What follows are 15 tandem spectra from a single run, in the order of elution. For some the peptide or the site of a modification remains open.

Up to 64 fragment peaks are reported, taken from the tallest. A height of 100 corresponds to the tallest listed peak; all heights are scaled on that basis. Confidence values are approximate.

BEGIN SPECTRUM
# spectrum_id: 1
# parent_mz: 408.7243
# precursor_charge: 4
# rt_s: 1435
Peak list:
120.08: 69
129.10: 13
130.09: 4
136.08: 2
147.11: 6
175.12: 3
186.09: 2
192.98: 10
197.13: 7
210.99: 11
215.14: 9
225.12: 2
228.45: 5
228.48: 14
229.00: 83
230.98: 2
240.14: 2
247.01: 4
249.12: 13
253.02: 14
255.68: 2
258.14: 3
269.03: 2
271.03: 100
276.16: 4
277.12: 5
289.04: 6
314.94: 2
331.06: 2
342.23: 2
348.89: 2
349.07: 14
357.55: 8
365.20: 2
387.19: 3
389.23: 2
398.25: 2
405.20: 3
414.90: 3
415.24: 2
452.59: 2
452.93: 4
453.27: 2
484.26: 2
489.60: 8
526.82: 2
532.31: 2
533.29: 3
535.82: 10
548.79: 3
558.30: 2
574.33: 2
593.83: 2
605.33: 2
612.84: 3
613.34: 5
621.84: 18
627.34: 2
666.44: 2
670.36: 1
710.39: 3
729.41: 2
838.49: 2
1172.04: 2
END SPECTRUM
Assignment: FELGDGRKPVKEEK (high)
Modifications: none; Intensity explained: 33%; Cleavages seen: 8 of 13; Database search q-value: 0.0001
Peaks accounted for:
ion	m/z
y1	147.11
y2	276.16
y3	405.20
y4	533.29
y6	729.41
y9^2+	535.82
y9^3+	357.55
y11^2+	621.84
y11^3+	414.90
y12^3+	452.59
b2	277.12
y1-H2O	129.10
y1-NH3	130.09
y2-H2O	258.14
y3-H2O	387.19
y9-H2O^2+	526.82
b12-NH3^2+	670.36
a2	249.12
GRK internal	342.23
imm F	120.08

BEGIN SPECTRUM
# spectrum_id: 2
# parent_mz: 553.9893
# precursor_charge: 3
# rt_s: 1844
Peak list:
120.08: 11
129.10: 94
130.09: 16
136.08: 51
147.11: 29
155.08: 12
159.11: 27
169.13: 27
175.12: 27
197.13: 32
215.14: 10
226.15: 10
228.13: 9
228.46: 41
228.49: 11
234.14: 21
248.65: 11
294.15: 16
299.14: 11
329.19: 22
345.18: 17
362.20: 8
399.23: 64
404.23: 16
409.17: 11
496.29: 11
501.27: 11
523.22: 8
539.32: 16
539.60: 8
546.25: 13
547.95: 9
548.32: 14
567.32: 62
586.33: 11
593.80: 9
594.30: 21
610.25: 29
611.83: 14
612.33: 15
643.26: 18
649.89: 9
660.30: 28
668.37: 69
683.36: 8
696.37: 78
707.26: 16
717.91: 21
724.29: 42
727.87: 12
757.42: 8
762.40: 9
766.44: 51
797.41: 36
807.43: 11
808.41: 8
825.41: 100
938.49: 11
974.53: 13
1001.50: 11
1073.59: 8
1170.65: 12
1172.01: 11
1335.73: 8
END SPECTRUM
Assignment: KPVLGSYRGQIVQSK (high)
Modifications: none; Intensity explained: 30%; Cleavages seen: 7 of 14; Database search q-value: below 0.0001
Peaks accounted for:
ion	m/z
y1	147.11
y2	234.14
y3	362.20
y11^2+	611.83
y12	1335.73
y12^2+	668.37
y13^2+	717.91
y14^2+	766.44
b2	226.15
b12^2+	649.89
b14^2+	757.42
y1-H2O	129.10
y1-NH3	130.09
y3-NH3	345.18
precursor-NH3^3+	548.32
imm Y	136.08
Probably co-isolated: RIEPAEELNSNDM(ox)K, charge 3, m/z 554.60; its peaks: y2 294.15, b3 399.23, y3 409.17, b4 496.29, y4 523.22, b5 567.32, y5 610.25, b6 696.37, y6 724.29, b7 825.41, b8 938.49

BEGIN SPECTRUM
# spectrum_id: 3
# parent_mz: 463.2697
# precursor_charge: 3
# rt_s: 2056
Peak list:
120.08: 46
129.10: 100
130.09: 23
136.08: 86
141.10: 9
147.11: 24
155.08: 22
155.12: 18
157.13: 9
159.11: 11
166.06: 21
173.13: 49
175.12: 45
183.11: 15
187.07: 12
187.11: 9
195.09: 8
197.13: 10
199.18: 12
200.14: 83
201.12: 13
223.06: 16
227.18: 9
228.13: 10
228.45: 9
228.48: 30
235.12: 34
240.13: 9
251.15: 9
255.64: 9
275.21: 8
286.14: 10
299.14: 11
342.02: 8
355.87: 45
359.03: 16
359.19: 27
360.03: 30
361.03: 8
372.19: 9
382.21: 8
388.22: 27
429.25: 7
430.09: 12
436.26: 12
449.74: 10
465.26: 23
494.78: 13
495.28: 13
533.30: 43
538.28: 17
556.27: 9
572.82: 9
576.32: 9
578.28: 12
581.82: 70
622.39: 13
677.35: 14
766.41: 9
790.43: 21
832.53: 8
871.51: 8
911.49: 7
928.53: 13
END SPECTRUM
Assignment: KENPSPLFSIKK (fairly high)
Modifications: none; Intensity explained: 22%; Cleavages seen: 6 of 11; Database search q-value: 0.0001
Peaks accounted for:
ion	m/z
y1	147.11
y2	275.21
y5	622.39
y7	832.53
b3	372.19
b4^2+	235.12
b5	556.27
b7	766.41
y1-H2O	129.10
y1-NH3	130.09
b2-H2O	240.13
imm F	120.08

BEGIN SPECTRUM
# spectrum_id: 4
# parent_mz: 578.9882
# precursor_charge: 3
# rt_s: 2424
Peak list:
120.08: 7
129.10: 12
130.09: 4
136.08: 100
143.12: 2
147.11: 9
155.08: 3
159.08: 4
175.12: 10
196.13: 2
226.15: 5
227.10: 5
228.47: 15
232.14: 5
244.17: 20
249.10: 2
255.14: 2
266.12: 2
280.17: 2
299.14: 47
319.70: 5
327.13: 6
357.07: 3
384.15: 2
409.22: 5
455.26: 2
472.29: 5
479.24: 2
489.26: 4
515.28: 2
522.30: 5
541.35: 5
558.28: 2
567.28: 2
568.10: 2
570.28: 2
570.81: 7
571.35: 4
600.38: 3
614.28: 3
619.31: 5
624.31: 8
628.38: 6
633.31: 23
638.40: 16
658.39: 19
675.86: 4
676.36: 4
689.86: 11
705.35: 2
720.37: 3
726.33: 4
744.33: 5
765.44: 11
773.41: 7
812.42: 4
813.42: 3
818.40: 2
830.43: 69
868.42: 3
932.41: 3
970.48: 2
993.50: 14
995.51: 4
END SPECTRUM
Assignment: RSLATVHPDSSNLIPK (fairly high)
Modifications: none; Intensity explained: 21%; Cleavages seen: 7 of 15; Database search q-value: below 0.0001
Peaks accounted for:
ion	m/z
y1	147.11
y2	244.17
b6	628.38
b7	765.44
b9^2+	489.26
b12^2+	633.31
b13^2+	689.86
y1-H2O	129.10
y1-NH3	130.09
y2-H2O	226.15
b11-H2O^2+	567.28
b12-H2O^2+	624.31
a6	600.38

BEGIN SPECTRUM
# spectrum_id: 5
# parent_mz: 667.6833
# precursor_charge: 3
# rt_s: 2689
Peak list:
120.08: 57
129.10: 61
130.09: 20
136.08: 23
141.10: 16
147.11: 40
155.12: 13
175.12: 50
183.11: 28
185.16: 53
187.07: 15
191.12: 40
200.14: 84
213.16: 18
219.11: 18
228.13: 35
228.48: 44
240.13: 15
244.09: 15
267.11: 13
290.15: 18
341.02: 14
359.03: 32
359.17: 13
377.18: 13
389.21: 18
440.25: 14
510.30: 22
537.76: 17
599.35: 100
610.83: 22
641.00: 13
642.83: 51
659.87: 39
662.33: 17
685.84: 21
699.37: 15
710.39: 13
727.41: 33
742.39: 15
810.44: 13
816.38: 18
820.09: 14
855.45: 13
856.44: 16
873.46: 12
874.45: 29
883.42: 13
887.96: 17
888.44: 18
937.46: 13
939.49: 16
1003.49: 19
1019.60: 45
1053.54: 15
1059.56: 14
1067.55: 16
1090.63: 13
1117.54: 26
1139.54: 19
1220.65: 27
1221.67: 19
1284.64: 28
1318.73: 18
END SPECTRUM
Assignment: NLGFTAIPLHGQM(ox)SQSKR (fairly high)
Modifications: oxidation on M13; Intensity explained: 26%; Cleavages seen: 6 of 17; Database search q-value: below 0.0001
Peaks accounted for:
ion	m/z
y1	175.12
y8	937.46
y9^2+	537.76
y11	1284.64
y11^2+	642.83
y12^2+	699.37
b2	228.13
y8-CH4SO	873.46
y11-CH4SO	1220.65
y11-CH4SO^2+	610.83
a2	200.14
GFTA internal	377.18
imm F	120.08

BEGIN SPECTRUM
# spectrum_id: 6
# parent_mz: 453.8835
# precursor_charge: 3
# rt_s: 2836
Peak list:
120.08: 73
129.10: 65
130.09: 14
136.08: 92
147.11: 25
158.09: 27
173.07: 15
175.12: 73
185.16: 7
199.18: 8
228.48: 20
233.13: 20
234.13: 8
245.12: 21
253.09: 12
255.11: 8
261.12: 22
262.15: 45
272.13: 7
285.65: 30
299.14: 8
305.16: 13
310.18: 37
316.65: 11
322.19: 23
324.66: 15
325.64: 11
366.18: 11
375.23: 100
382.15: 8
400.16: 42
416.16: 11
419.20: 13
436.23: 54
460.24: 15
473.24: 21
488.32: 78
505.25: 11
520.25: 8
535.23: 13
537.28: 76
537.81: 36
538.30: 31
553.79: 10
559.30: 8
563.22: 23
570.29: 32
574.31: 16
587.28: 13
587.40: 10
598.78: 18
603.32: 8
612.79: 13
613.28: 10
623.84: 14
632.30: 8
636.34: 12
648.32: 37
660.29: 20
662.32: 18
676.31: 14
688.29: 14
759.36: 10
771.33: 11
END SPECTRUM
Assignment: FDHYLNPYYK (high)
Modifications: none; Intensity explained: 32%; Cleavages seen: 7 of 9; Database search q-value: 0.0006
Peaks accounted for:
ion	m/z
y1	147.11
y2	310.18
y3	473.24
y4	570.29
y4^2+	285.65
b3	400.16
b4	563.22
b5	676.31
y1-H2O	129.10
y1-NH3	130.09
b3-H2O	382.15
a4	535.23
DHY internal	416.16
imm F	120.08
imm Y	136.08

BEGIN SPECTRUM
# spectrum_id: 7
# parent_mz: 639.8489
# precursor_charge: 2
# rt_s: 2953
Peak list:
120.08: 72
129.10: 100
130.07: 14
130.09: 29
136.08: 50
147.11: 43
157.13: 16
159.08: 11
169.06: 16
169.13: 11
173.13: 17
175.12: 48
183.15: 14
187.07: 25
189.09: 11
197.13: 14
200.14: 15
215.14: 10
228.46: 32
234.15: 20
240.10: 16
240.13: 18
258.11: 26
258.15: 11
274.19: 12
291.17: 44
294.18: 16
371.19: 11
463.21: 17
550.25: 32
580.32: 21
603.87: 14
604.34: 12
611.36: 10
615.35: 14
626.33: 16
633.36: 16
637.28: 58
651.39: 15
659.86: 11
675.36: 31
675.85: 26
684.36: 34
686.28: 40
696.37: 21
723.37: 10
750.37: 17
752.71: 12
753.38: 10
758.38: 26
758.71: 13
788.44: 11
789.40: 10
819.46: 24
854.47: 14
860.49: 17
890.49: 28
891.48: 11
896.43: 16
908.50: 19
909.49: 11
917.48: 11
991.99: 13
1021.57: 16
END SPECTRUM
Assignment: STSLASVSQLASK (high)
Modifications: none; Intensity explained: 23%; Cleavages seen: 6 of 12; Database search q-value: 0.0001
Peaks accounted for:
ion	m/z
y1	147.11
y2	234.15
y6	633.36
y8	819.46
y9	890.49
b2	189.09
y1-H2O	129.10
y1-NH3	130.09
y6-H2O	615.35
b3-H2O	258.11
b4-H2O	371.19

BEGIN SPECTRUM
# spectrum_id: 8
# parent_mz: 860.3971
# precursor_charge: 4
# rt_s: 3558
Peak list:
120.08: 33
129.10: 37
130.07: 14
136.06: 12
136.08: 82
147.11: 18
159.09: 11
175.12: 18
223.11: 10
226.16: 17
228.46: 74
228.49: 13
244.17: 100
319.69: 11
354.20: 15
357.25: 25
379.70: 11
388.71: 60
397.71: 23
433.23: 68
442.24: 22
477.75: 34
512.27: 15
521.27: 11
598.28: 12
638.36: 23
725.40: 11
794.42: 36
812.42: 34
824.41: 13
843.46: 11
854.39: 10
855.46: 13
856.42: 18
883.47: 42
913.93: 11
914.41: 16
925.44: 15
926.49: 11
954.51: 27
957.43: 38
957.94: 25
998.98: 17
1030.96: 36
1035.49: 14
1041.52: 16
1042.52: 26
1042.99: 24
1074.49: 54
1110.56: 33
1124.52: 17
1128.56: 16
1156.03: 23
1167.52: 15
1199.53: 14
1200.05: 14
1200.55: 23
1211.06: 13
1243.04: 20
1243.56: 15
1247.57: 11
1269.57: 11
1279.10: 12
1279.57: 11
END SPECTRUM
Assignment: RLSPPSSSAASSYSFSDLNSTRGDADM(ox)YDLPK (fairly high)
Modifications: oxidation on M27; Intensity explained: 64%; Cleavages seen: 14 of 31; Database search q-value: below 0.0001
Peaks accounted for:
ion	m/z
y1	147.11
y2	244.17
y3	357.25
y16^2+	913.93
y17^2+	957.43
y18^2+	1030.96
y19^2+	1074.49
y20^2+	1156.03
y21^2+	1199.53
y22^2+	1243.04
b6	638.36
b6^2+	319.69
b7	725.40
b8	812.42
b9	883.47
b9^2+	442.24
b10	954.51
b10^2+	477.75
b11	1041.52
b11^2+	521.27
b12	1128.56
y1-H2O	129.10
y2-H2O	226.16
y11-NH3	1279.57
y22-CH4SO^2+	1211.06
y23-H2O^2+	1269.57
b7-H2O^2+	354.20
b8-H2O	794.42
b8-H2O^2+	397.71
b9-H2O^2+	433.23
b11-H2O^2+	512.27
b12-H2O	1110.56
imm F	120.08
imm Y	136.08

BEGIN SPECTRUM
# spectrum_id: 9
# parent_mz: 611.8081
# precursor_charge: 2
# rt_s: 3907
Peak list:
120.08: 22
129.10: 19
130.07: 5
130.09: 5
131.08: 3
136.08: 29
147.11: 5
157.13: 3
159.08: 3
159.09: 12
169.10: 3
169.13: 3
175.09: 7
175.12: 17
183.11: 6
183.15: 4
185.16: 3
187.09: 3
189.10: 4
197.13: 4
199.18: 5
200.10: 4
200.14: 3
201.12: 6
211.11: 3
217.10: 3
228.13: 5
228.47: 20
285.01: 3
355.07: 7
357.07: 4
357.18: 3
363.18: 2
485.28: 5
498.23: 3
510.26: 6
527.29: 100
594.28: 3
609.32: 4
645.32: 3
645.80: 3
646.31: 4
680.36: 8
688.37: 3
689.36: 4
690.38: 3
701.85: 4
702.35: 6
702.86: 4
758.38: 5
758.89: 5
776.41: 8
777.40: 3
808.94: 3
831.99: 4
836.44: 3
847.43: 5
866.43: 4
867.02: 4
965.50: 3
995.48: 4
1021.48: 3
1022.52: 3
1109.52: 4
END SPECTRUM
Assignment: LNEWAVFSEK (high)
Modifications: none; Intensity explained: 24%; Cleavages seen: 8 of 9; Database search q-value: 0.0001
Peaks accounted for:
ion	m/z
y1	147.11
y3	363.18
y4	510.26
y5	609.32
y6	680.36
y7	866.43
y8	995.48
y9	1109.52
b2	228.13
b3	357.18
y1-H2O	129.10
y1-NH3	130.09
b2-NH3	211.11
a2	200.14
imm F	120.08
imm W	159.09

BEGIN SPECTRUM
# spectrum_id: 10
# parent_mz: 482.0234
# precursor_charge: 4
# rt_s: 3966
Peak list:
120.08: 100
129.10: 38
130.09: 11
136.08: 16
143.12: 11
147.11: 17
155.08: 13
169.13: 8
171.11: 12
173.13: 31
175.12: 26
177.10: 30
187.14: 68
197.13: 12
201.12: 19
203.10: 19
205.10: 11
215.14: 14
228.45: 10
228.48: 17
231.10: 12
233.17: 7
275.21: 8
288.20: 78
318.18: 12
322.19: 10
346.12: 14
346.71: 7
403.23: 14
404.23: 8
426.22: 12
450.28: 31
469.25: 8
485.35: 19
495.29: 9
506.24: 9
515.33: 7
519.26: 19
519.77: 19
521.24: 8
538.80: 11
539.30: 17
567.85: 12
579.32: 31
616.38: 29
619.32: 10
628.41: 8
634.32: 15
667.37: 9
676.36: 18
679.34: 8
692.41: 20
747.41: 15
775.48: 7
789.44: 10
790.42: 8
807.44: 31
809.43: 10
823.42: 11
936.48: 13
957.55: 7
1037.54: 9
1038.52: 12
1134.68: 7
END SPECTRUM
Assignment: QIGPVPGSLSSLLHLHNR (fairly high)
Modifications: none; Intensity explained: 11%; Cleavages seen: 8 of 17; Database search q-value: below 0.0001
Peaks accounted for:
ion	m/z
y1	175.12
y3	426.22
y4	539.30
y5	676.36
y6	789.44
y9^2+	538.80
y12^2+	667.37
b5	495.29
y3-NH3^2+	205.10

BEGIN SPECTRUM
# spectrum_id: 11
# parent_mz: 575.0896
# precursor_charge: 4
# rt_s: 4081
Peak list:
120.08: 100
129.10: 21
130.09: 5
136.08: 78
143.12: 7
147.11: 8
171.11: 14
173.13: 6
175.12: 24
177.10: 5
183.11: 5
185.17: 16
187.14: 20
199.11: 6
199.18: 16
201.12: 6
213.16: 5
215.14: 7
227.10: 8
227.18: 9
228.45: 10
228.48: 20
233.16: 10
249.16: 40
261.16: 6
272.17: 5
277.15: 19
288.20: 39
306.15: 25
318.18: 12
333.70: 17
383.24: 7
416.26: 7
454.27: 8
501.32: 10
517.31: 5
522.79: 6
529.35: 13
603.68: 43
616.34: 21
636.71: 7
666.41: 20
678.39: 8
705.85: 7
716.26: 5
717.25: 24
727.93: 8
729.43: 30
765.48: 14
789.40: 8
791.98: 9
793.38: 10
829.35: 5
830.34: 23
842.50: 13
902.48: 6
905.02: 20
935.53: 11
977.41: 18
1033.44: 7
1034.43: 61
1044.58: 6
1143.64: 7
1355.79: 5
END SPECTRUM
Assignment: YLLVPEKVKDAYLVHLIQR (high)
Modifications: none; Intensity explained: 34%; Cleavages seen: 11 of 18; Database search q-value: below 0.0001
Peaks accounted for:
ion	m/z
y1	175.12
y3	416.26
y4	529.35
y5	666.41
y5^2+	333.70
y6	765.48
y6^2+	383.24
y11	1355.79
y11^2+	678.39
y12^2+	727.93
y13^2+	791.98
y15^2+	905.02
y15^3+	603.68
y16^3+	636.71
b2	277.15
a2	249.16
VPEK internal	454.27
imm Y	136.08

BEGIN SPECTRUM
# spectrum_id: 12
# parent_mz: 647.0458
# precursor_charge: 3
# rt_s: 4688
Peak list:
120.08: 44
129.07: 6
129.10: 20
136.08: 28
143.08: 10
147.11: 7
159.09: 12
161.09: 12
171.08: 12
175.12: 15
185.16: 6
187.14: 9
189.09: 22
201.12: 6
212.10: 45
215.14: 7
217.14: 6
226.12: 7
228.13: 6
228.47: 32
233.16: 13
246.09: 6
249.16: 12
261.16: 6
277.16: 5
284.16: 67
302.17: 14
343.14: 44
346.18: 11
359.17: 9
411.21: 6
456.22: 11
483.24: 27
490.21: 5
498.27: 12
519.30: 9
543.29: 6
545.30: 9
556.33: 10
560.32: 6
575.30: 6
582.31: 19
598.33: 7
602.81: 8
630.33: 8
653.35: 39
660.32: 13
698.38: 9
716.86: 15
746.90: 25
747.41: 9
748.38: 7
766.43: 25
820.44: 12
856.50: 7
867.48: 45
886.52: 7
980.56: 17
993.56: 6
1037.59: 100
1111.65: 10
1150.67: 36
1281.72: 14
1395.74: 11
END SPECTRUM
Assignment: ITTVNSVLPQNSVLGGVLK (low)
Peaks accounted for:
ion	m/z
y1	147.11
y11	1111.65
y11^2+	556.33
b2	215.14
y1-H2O	129.10
b7-NH3	698.38
a2	187.14

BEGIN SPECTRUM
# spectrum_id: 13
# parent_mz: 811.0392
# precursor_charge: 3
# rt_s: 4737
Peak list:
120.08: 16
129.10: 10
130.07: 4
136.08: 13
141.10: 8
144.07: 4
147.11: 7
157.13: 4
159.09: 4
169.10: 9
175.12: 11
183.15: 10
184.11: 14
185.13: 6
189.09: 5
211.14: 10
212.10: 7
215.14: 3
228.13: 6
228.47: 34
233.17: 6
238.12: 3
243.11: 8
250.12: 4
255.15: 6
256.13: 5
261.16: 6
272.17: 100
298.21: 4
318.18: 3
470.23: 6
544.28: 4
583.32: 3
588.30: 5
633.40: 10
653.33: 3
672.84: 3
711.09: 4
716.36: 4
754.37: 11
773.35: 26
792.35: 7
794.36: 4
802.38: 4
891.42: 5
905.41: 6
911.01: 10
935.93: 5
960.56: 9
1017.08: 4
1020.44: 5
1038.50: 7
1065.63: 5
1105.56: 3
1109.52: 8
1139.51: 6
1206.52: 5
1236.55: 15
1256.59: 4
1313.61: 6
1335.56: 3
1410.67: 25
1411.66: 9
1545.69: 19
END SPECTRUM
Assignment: DTPASVDSIPLEWDHDYDLSR (fairly high)
Modifications: none; Intensity explained: 19%; Cleavages seen: 7 of 20; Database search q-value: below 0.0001
Peaks accounted for:
ion	m/z
y1	175.12
y5	653.33
y7	905.41
y8	1020.44
y9	1206.52
y10	1335.56
y12	1545.69
y12^2+	773.35
b13	1411.66
a2	189.09
imm Y	136.08
imm W	159.09
Probably co-isolated: NPPGFAFVEFEDPR, charge 2, m/z 811.39; its peaks: b2 212.10, y2 272.17, y6 792.35, y7 891.42, y8 1038.50, y11 1313.61, y12 1410.67

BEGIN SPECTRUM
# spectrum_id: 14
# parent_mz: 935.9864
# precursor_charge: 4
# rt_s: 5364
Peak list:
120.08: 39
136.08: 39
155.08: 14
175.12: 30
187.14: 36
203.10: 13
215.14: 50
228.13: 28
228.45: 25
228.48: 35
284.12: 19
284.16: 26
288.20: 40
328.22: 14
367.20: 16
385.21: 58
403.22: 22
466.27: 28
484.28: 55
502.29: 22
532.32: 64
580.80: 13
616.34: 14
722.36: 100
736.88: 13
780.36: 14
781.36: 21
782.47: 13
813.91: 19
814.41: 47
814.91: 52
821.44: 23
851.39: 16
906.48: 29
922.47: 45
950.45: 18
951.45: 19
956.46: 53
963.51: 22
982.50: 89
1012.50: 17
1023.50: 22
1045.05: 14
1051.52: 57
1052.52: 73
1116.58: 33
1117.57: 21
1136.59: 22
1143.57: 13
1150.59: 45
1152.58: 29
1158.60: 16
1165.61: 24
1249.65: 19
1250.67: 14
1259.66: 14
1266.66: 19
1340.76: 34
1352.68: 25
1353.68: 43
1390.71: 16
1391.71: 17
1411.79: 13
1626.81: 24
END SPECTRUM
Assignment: TLLEGPDPAELLLM(ox)GSYLGKPGPPQPAPAPEGQDLR (fairly high)
Modifications: oxidation on M14; Intensity explained: 30%; Cleavages seen: 13 of 35; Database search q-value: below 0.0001
Peaks accounted for:
ion	m/z
y1	175.12
y2	288.20
y7	814.41
y9	982.50
y11	1150.59
y14^2+	736.88
y16	1626.81
y16^2+	813.91
y18^2+	906.48
y22^2+	1116.58
b2	215.14
b3	328.22
b10	1023.50
b11	1136.59
a2	187.14
EGP internal	284.12
imm Y	136.08
Probably co-isolated: TTVTVPNDGGPIEAVSTIETVPYWTR, charge 3, m/z 935.14; its peaks: b2 203.10, b4 403.22, b5 502.29, y5 722.36, y6 821.44, y7 922.47, y8 1051.52, y11 1352.68

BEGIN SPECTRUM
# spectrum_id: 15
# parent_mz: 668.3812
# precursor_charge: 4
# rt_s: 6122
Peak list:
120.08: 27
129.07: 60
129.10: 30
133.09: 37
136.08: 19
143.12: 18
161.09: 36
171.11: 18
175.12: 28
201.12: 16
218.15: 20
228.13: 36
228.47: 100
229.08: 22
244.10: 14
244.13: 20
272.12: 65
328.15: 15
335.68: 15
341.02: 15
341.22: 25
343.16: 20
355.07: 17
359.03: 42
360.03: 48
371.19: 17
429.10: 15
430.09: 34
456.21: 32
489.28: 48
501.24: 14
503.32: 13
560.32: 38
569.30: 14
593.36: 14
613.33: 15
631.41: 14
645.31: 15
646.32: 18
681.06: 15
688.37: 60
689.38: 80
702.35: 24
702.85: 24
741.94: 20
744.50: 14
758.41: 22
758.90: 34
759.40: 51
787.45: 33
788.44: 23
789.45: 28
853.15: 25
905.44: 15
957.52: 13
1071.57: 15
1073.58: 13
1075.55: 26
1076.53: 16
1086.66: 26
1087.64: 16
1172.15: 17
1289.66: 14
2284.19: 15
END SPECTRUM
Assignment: LGLDYEERVLPSIVNEVLKSVVAK (fairly high)
Modifications: none; Intensity explained: 16%; Cleavages seen: 10 of 23; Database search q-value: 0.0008
Peaks accounted for:
ion	m/z
y2	218.15
y5	503.32
y6	631.41
y7	744.50
y10	1086.66
y11^2+	593.36
y14^2+	741.94
y23^3+	853.15
b2	171.11
b9	1075.55
y1-H2O	129.10
y2-NH3	201.12
a2	143.12
imm Y	136.08

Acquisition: Sample origin: Homo sapiens. Pull-down of endogenously NeonGreen-tagged DNA polymerase theta (Polθ) from nuclear extracts of HEK-293T knock-in cells to identify its binding partners, compared with the same beads incubated in extracts of untagged parental HEK cells. The study addresses how Polθ repairs DNA double-strand breaks in mitosis and interacts with homologous recombination proteins; three independent experiments were analysed. Nuclear extracts (5 mg) immunoprecipitated with mNeonGreen-Trap magnetic agarose beads, on-bead trypsin/LysC digestion, C18 StageTip desalting; label-free nanoLC-MS/MS on Orbitrap Exploris 480. Sample details: strain: HEK-293T; material: nuclear extract; extract: mNeonGreen-Trap immunoprecipitation. The proteins had been digested by trypsin. MS/MS on Orbitrap Exploris 480, fragmentation by HCD.